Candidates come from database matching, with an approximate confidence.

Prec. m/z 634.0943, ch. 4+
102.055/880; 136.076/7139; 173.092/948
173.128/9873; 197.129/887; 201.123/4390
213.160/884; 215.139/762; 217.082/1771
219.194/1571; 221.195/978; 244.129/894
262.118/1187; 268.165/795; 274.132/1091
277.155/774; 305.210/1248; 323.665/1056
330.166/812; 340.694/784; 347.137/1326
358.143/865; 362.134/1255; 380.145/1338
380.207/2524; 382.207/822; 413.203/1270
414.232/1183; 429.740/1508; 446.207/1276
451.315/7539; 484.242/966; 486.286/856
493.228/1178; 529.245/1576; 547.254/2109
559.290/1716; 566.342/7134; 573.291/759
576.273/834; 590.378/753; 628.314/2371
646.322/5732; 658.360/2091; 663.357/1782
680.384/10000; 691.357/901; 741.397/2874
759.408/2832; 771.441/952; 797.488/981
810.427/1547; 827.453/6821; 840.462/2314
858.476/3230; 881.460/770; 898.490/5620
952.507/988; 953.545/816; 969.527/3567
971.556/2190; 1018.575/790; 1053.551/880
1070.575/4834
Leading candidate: TVGAAM(ox)VLVLYSEITAAFNDK(itraq8)
Confidence in the match: firm, 99%
Elemental formula: C107[13C]7H185N26[15N]O35S
Precursor error: +1.1 ppm
Intensity explained: 83%
Protein match: ADP/ATP translocase (PTTT1_LOCUS19544, A0A8J9X2W8)
Location: 283-303
Taxon: Phaeodactylum tricornutum
Neutral mass: 2532.348 Da
Identified fragments:
  451.32 y1
  566.34 y2
  680.38 y3
  340.69 y3++
  827.45 y4
  414.23 y4++
  898.49 y5
  969.53 y6
  1070.58 y7
  201.12 b2
  547.25 b6
  646.32 b7
  759.41 b8
  858.48 b9
  971.56 b10
  663.36 y3-NH3
  810.43 y4-NH3
  881.46 y5-NH3
  952.51 y6-NH3
  1053.55 y7-NH3
  691.36 y10-H2O++
  382.21 b5-H2O
  529.25 b6-H2O
  628.31 b7-H2O
  741.40 b8-H2O
  840.46 b9-H2O
  953.55 b10-H2O
  173.13 a2
  173.09 int TA
  197.13 int IT-H2O
  213.16 int VL
  215.14 int IT
  217.08 int SE
  244.13 int TAA
  262.12 int FN
  277.16 int LY
  330.17 int SEI
  347.14 int GAAM(ox)
  362.13 int YSE-H2O
  380.15 int YSE
  493.23 int LYSE
  102.06 imm. E
  136.08 imm. Y
  305.21 tag ion

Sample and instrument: In terms of species, the sample is from Phaeodactylum tricornutum. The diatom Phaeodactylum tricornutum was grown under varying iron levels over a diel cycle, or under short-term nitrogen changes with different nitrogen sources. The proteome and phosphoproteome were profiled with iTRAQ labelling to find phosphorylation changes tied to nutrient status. Recorded for this sample: material: cells. The digestion used trypsin. Spectrometer: LTQ Orbitrap Velos.